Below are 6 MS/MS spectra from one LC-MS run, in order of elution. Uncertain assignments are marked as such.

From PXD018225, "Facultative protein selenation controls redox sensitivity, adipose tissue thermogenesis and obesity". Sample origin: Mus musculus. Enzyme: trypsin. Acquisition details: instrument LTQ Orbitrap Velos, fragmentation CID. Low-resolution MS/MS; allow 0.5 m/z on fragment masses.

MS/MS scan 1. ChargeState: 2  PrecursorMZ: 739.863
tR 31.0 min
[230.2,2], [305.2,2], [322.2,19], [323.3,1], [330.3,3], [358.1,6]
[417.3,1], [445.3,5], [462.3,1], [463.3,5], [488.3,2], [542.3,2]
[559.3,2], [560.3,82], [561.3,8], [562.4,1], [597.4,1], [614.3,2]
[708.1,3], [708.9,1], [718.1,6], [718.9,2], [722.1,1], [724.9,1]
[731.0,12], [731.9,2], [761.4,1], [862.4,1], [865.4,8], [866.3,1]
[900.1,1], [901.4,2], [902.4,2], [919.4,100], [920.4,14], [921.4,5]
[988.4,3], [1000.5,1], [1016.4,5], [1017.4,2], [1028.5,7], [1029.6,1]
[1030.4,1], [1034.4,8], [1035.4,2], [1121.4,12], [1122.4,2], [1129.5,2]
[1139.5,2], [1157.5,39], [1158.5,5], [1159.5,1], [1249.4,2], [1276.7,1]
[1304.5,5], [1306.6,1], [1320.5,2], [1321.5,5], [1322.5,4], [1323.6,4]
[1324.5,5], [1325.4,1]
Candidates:
1. [TMT6plex]-QSN[Deamidated]GTFYEFR (prob. 99%)
Backbone bonds with an ion: 7 of 9; Residues whose order the peaks leave open: G4-F6
What each peak is:
y7+ 919.4
b3+ 560.3
b8+ 1157.5
y2+ 322.2
y7+ M+1 920.4
p-H2O++ 731.0
y9+ 1121.4
b6+ 865.4
y8+ 1034.4
b7+ 1028.5
b1+ 358.1
b9+ 1304.5
y8-H2O+ 1016.4
b2+ 445.3
b8+ M+1 1158.5
a1+ 330.3
b3-H2O+ 542.3
y2-NH3+ 305.2
y7-H2O+ 901.4
y9+ M+1 1122.4
y8+ M+1 1035.4
b6+ M+1 866.3
b7+ M+1 1029.6

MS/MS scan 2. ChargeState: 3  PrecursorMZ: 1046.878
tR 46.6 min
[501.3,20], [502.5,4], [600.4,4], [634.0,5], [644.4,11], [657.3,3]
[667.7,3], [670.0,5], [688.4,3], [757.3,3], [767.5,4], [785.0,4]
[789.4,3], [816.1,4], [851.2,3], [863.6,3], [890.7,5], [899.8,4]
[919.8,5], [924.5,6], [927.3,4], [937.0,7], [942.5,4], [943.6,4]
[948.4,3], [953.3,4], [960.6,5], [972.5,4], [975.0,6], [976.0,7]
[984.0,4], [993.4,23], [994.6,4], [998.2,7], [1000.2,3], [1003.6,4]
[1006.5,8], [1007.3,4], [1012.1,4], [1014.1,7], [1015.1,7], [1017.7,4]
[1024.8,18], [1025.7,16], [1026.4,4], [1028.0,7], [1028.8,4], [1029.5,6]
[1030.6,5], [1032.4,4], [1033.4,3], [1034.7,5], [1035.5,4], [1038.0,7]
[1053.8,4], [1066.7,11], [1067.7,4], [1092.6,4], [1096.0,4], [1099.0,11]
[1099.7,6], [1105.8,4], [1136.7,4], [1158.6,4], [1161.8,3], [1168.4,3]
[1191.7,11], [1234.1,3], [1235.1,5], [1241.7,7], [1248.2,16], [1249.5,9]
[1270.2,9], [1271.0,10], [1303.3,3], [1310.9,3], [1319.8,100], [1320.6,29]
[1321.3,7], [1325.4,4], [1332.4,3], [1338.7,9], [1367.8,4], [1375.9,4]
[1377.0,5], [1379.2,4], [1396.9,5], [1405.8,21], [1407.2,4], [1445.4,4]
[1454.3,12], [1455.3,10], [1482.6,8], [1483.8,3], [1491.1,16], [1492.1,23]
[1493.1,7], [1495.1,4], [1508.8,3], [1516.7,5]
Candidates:
1. [TMT6plex]-VGDVGPLGERGPP[Oxidation]GPP[Oxidation]GPP[Oxidation]GEQGLP[Oxidation]GIEGR (prob. 65%)
What each peak is:
y27++ 1319.8
y29++ 1405.8
b3+ 501.3
b24++ 1248.2
b28++ 1454.3
b21++ or y22-H2O++ 1099.0
b23++ or b10-H2O+ 1191.7
y6+ 644.4
y13+ 1338.7
y26++ 1270.2
y9+ 942.5
b3+ M+1 502.5
b4+ 600.4
b5+ 657.3
y15+ 1508.8

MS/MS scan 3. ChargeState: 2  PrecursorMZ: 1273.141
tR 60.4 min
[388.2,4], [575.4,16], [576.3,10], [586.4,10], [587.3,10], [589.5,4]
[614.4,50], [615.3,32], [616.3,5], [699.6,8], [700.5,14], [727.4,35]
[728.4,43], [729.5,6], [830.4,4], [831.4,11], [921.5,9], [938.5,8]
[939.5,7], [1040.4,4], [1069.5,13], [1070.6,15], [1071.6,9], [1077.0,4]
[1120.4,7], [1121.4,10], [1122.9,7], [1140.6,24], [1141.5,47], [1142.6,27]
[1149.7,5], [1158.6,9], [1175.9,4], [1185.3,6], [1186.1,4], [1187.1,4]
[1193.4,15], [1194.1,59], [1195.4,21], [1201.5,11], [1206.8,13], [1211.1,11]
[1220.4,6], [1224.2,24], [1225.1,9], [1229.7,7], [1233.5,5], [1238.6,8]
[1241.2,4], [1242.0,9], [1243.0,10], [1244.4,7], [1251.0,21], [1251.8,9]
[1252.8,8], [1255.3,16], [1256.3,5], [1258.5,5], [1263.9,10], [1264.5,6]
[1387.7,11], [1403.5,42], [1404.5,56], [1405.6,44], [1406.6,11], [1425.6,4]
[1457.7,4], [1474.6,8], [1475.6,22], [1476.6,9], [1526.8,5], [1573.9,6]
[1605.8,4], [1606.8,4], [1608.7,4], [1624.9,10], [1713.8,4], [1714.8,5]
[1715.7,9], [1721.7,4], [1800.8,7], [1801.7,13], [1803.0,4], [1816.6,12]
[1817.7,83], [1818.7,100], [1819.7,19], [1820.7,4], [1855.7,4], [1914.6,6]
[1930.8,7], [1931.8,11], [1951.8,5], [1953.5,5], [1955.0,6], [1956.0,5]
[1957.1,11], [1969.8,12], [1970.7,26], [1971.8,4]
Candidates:
1. [TMT6plex]-TGPEIPNMAPSVTNN[Deamidated]TDLTDAR with an M+1 precursor (prob. 45%)
2. [TMT6plex]-TGPEIPNMAPSVTN[Deamidated]NTDLTDAR with an M+1 precursor (prob. 35%)
3. [TMT6plex]-TGPEIPN[Deamidated]MAPSVTNNTDLTDAR with an M+1 precursor (prob. 10%)
What each peak is under the best match:
y17+ M+1 1818.7
y17+ 1817.7
y13+ 1404.5
b4+ 614.4
y13+ M+1 1405.6
b5+ 727.4
b9+ 1140.6
y14+ 1475.6
y5+ 575.4
b8+ 1069.5
b17+ 1969.8
a4+ 586.4
y10+ 1121.4
p-H2O++ 1263.9
y14+ M+1 1476.6
b7-NH3+ 921.5
a5+ 699.6
b7+ 938.5
y17-NH3+ 1800.8
y18+ 1930.8
b17-H2O+ 1951.8
b2+ 388.2
y14-H2O+ 1457.7

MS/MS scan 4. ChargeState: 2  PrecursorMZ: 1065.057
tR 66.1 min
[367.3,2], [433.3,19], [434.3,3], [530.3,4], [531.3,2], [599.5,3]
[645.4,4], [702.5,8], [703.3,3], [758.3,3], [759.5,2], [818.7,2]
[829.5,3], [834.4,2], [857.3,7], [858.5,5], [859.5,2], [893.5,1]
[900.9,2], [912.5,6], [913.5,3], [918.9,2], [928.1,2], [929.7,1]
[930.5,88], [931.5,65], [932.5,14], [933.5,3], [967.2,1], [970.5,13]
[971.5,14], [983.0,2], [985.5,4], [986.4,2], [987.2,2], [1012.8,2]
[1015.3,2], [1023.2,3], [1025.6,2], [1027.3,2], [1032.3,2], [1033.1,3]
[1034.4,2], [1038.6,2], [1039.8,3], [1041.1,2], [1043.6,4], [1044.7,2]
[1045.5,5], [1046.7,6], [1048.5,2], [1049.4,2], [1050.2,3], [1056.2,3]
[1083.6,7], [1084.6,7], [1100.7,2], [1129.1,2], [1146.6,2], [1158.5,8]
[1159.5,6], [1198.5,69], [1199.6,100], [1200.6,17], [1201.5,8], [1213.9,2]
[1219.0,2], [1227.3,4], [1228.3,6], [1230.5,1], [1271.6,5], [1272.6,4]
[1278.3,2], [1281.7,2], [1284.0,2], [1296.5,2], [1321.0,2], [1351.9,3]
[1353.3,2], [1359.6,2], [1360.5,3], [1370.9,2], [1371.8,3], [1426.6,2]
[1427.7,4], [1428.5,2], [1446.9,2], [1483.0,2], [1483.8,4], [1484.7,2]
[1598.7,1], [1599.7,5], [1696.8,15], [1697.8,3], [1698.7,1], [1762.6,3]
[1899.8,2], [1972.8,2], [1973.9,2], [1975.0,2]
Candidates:
1. [TMT6plex]-HYC[Nethylmaleimide]VILDPMGPDGK[TMT6plex] with an M+1 precursor (prob. 99%)
Backbone bonds with an ion: 8 of 13; Residues whose order the peaks leave open: H1-C3, P8-M9, P11-D12, G13-K14
What each peak is:
y7+ 930.5
b7+ 1198.5
y7+ M+1 931.5
y2+ 433.3
b5+ 970.5
y9+ 1158.5
y5+ 702.5
b4+ 857.3
b6+ 1083.6
y9+ M+1 1159.5
y7-H2O+ 912.5
y10+ 1271.6
b4+ M+1 858.5
y8+ 1045.5
y4+ 645.4
y10+ M+1 1272.6
b10+ 1483.8
b3+ 758.3
y2+ M+1 434.3
y5+ M+1 703.3
a4+ 829.5
b9+ 1426.6
b10+ M+1 1484.7
b3+ M+1 759.5

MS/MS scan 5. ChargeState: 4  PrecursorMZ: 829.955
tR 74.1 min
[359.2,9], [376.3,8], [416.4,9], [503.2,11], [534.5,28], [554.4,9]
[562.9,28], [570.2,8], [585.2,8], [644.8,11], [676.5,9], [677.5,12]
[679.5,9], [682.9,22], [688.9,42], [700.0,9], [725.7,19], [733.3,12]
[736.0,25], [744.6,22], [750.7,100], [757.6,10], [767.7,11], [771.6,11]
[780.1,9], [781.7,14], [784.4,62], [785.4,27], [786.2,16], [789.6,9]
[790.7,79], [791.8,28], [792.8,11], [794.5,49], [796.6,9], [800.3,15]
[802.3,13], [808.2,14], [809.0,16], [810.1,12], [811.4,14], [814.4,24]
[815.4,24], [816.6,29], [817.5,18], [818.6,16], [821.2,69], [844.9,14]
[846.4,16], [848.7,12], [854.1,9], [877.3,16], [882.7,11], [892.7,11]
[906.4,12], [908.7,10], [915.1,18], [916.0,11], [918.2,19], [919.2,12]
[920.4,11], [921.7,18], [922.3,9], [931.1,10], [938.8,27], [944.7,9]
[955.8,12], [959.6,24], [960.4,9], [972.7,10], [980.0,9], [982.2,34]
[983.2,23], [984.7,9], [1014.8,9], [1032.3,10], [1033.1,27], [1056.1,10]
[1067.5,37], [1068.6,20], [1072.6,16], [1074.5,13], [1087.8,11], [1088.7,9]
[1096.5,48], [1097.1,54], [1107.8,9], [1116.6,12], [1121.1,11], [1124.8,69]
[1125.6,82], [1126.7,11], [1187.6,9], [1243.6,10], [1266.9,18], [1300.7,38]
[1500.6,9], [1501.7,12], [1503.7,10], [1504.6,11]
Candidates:
1. [TMT6plex]-QPVPPTALPAHLQPSAQTQGPWPLASSGPR with an M+1 precursor (prob. 75%)
What each peak is:
b20++ 1125.6
b13++ 790.7
y11+ 1124.8
y8+ 784.4
b19++ 1096.5
y10+ 1067.5
b17++ 982.2
y11++ 562.9
y8+ M+1 785.4
y10+ M+1 1068.6
b16++ 918.2
b22++ 1266.9
b15++ 882.7
y5+ 503.2
b3+ 554.4
y4+ 416.4

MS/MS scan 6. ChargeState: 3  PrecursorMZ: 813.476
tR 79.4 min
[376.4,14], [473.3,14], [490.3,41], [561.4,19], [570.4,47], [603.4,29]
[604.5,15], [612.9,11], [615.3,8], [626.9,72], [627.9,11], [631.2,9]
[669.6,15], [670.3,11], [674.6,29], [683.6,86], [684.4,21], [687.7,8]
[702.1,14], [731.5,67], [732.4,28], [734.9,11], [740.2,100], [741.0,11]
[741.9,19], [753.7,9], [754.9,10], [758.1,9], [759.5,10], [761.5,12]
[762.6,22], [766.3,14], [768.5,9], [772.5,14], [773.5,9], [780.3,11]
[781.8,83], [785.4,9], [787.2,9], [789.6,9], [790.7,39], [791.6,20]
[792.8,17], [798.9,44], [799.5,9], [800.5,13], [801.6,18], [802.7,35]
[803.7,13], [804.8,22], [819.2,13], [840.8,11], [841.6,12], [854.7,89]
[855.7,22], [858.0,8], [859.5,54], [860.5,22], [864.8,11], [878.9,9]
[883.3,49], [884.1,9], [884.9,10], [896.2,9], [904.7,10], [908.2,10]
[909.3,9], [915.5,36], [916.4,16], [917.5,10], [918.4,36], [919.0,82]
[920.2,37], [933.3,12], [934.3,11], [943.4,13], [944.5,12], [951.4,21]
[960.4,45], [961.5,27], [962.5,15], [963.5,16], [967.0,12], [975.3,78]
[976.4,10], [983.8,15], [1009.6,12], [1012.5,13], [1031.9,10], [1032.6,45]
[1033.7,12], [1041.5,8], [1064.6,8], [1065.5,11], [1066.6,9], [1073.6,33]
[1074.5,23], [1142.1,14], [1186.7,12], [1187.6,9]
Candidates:
1. [TMT6plex]-TIQVEN[Deamidated]SHLILTGAGALNK[TMT6plex] (prob. 50%)
2. [TMT6plex]-TIQ[Deamidated]VENSHLILTGAGALNK[TMT6plex] (prob. 45%)
What each peak is under the best match:
b11++ 740.2
b14++ 854.7
b10++ 683.6
b16++ 919.0
b17++ 975.3
b9++ 626.9
y5+ 731.5
y7+ 859.5
b15++ 883.3
b8++ 570.4
y8+ 960.4
y2+ 490.3
b12++ 790.7
b6+ 915.5
y9+ 1073.6
y3+ 603.4
y5+ M+1 732.4
y8+ M+1 961.5
y9+ M+1 1074.5
y7+ M+1 860.5
y13++ 762.6
b6+ M+1 916.4
y3+ M+1 604.5
y2-NH3+ 473.3
y1+ 376.4
b13++ 819.2
b5+ 800.5
y10+ 1186.7
y6-NH3+ 785.4
y10+ M+1 1187.6